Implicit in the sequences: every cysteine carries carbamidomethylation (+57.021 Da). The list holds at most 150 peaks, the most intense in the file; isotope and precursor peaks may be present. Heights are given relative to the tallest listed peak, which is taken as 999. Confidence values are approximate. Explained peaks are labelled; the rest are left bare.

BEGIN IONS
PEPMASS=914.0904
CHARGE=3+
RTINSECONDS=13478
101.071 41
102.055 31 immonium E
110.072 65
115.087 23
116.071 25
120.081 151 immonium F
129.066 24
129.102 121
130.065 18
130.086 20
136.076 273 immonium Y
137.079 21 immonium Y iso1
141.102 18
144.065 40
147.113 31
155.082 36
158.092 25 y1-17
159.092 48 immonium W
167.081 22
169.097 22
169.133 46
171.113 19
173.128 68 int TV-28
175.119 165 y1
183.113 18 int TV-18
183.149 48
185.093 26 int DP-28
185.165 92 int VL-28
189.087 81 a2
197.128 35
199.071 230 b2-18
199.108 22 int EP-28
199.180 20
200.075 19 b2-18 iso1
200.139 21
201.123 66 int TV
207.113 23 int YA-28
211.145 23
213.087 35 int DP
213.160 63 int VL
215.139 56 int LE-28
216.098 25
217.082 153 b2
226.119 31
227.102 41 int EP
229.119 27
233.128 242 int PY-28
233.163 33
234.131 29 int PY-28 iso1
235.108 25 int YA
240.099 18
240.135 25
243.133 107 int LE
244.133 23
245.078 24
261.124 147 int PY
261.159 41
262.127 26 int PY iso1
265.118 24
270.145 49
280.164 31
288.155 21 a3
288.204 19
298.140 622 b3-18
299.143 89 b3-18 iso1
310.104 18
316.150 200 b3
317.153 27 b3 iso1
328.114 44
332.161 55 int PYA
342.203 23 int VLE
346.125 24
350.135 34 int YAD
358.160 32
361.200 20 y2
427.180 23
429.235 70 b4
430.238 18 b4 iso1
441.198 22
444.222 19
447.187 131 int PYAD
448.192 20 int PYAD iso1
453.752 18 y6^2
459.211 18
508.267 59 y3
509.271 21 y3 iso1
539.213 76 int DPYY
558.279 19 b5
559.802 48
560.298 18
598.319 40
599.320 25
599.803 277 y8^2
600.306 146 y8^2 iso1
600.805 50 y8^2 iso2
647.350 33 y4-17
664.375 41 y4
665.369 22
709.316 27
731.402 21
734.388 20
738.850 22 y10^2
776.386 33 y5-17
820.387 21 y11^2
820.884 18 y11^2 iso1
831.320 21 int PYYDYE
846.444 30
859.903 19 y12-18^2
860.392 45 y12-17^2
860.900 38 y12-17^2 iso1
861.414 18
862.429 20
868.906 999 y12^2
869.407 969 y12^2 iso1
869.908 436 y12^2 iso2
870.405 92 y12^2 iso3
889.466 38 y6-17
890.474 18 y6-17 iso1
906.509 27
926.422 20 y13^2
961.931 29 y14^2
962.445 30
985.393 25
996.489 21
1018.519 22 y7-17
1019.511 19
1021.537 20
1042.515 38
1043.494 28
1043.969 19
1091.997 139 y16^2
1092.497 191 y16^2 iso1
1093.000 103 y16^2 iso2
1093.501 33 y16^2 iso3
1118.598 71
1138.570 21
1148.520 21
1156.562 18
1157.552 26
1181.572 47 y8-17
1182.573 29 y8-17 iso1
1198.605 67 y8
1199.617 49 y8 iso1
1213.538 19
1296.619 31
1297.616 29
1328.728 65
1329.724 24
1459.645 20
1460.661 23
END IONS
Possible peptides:
1) DTVLEPYADPYYDYEIERFWR - very high
Modified residues: none
Mass error: +0.0 ppm
Matched intensity: 78%
Bonds covered: 15 of 20
From protein: Zinc finger CCCH domain-containing protein 18 (ZC3H18, Q86VM9)
Protein's organism: Homo sapiens
Neutral mass: 2739.249 Da
Residues whose order the peaks leave open: D1-T2, P6-Y7, Y12-D13, Y14-E15, I16-E17

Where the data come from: The specimen is from Homo sapiens. The sample: material: fibroblast cells; treatment: interleukin 1-beta; extract: nuclear protein fraction; method: data-dependent LC-MS/MS, Q Exactive, label-free. Proteins were cut into peptides with trypsin. Frag. method: HCD.